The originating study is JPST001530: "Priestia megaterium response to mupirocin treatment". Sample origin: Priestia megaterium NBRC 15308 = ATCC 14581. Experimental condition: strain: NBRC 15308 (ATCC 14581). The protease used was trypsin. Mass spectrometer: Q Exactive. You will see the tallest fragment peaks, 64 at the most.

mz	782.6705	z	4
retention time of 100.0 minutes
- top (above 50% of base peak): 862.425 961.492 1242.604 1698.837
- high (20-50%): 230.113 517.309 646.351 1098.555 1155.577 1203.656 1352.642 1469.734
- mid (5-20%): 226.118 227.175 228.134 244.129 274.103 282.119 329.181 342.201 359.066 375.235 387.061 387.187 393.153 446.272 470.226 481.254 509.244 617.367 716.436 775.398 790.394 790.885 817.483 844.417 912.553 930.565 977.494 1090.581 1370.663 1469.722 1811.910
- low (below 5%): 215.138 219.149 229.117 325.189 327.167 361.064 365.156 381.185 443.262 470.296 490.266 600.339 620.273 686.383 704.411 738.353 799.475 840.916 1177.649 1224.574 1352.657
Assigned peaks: 375.235 = y3, 446.272 = y4, 517.309 = y5, 646.351 = y6, 775.398 = y7, 862.425 = y8, 961.492 = y9, 481.254 = y9^2+, 1098.555 = y10, 1155.577 = y11, 1242.604 = y12, 1370.663 = y13, 1469.734 = y14, 1698.837 = y16, 1811.910 = y17, 227.175 = b2, 342.201 = b3, 470.296 = b4, 617.367 = b5, 716.436 = b6, 817.483 = b7, 930.565 = b8, 1203.656 = b11, 844.417 = y8-H2O, 1352.657 = y13-H2O, 790.394 = y15-H2O^2+, 790.885 = y15-NH3^2+, 840.916 = y16-H2O^2+, 600.339 = b5-NH3, 799.475 = b7-H2O, 912.553 = b8-H2O, 215.138 = internal TL, 228.134 = internal QV, 229.117 = internal ID, 230.113 = internal TQ, 244.129 = internal DK, 274.103 = internal SAD, 282.119 = internal SGH, 329.181 = internal TQV, 381.185 = internal SGHV, 387.187 = internal LSAD, 490.266 = internal DKFV
Assignment: LIDKFVTLSADLITQVQSGHVSEEAASIR, 99%
PTMs: none | Elemental formula: C137H227N37O46 | Calculated mass: 3126.6561 Da | Precursor error: -1.0 ppm | Explained intensity: 82% | Bonds covered: 22 of 28 | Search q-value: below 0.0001 | Source protein: Sigma-54 interaction domain protein (BG04_4476, A0A0B6APH4) | Species: Priestia megaterium | Residues whose order the peaks leave open: S9-D11, T14-Q15, S27-R29